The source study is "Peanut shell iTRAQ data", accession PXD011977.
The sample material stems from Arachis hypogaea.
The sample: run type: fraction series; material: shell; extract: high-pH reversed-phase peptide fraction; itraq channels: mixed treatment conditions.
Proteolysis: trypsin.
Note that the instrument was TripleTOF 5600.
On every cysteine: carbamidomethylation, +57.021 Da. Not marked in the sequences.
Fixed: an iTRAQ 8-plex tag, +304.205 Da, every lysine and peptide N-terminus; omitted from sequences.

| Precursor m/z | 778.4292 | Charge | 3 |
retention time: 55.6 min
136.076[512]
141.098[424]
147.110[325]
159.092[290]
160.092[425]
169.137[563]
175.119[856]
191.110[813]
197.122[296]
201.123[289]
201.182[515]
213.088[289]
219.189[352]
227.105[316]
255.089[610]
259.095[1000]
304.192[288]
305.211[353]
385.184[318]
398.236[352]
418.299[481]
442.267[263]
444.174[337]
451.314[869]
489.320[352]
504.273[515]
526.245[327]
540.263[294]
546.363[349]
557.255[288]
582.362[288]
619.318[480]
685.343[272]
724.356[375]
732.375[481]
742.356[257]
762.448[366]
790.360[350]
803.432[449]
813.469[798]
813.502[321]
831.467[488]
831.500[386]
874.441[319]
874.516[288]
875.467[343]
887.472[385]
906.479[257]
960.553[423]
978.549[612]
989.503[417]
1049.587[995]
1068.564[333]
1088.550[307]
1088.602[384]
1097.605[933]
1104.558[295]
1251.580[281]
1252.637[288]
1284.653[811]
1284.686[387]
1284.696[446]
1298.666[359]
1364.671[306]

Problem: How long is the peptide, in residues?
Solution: 20 amino acid residues.

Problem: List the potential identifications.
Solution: LAGPTSFAPVVDAAIDTVER (0.99)

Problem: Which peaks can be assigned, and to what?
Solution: b8+ at 1049.59, y1+ at 175.12, b6-H2O+ at 813.47, b7+ at 978.55, y4+ at 504.27, b1+ at 418.30, y6+ at 732.38, y7+ at 803.43, b7-H2O+ at 960.55, y9+ at 989.50, y12+ at 1284.69, b6+ at 831.50, intact tag at 305.21, b3+ at 546.36, y10+ at 1088.55